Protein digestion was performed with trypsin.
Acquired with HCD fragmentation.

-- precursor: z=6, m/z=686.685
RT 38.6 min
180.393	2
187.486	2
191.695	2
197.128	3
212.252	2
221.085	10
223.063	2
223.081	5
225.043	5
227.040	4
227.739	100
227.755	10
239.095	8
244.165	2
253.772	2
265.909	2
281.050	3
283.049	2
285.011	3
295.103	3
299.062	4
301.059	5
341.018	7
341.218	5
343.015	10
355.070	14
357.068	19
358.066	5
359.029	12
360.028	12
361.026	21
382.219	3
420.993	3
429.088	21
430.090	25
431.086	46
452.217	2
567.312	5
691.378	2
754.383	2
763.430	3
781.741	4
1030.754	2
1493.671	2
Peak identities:
244.17 → y_2 +PK
341.22 → y_3 +P
567.31 → y_5 +PE
763.43 → y_7 +PV
382.22 → y_7++
452.22 → b_9++
754.38 → b_15-H2O++
What it could be:
#1 APSHQGPVEPDPILSFTPVTLQSRPEPSSGDGAPVPEPPK, 0.60
Precursor neutral mass: 4114.066 Da